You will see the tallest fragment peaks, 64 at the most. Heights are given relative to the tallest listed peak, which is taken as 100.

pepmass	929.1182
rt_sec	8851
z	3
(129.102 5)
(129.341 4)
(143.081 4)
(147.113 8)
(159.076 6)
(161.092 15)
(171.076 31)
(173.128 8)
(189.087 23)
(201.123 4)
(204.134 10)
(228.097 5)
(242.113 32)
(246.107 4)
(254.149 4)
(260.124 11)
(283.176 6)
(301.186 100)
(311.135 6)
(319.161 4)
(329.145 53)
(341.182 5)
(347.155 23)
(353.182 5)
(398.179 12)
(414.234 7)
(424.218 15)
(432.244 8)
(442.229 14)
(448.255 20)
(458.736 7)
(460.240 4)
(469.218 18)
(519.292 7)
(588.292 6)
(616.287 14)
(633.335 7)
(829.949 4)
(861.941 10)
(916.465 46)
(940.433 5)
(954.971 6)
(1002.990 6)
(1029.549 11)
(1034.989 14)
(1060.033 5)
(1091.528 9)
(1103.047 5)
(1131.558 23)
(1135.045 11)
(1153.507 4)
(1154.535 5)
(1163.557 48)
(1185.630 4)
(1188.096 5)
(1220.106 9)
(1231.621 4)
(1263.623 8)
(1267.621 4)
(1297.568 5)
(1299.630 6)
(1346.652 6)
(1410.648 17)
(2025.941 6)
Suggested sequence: TSASIGSLC(cam)ADARM(ox)YGVLPWNAFPGK
Reliability: secure, 99%
Backbone bonds with an ion: 18 of 25
Marked peaks: 129.102 -> y1-H2O | 147.113 -> y1 | 159.076 -> int SA | 161.092 -> a2 | 171.076 -> b2-H2O | 173.128 -> int SI-CO | 189.087 -> b2 | 201.123 -> int SI | 204.134 -> y2 | 228.097 -> int SAS-H2O | 242.113 -> b3-H2O | 246.107 -> int SAS | 260.124 -> b3 | 283.176 -> y3-H2O | 301.186 -> y3 | 319.161 -> a4 | 329.145 -> b4-H2O | 347.155 -> b4 | 398.179 -> int PWN | 432.244 -> a5 | 442.229 -> b5-H2O | 448.255 -> y4 | 458.736 -> y8(2+) | 460.240 -> b5 | 469.218 -> int PWNA | 519.292 -> y5 | 616.287 -> int PWNAF | 633.335 -> y6 | 861.941 -> y15(2+) | 916.465 -> y8 | 954.971 -> y17(2+) | 1002.990 -> y18-CH4SO(2+) | 1029.549 -> y9 | 1034.989 -> y18(2+) | 1091.528 -> y19(2+) | 1103.047 -> y20-CH4SO(2+) | 1131.558 -> y21-CH4SO(2+) | 1135.045 -> y20(2+) | 1163.557 -> y21(2+) | 1185.630 -> y11 | 1188.096 -> y22-CH4SO(2+) | 1220.106 -> y22(2+) | 1231.621 -> y23-CH4SO(2+) | 1263.623 -> y23(2+)

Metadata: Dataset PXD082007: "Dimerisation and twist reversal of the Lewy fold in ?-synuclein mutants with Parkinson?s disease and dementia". Sample from Homo sapiens. Experimental condition: material: brain; extract: sarkosyl-insoluble fraction; method: label-free LC-MS/MS, Q Exactive Plus. Protease: trypsin. The fragmentation method was HCD.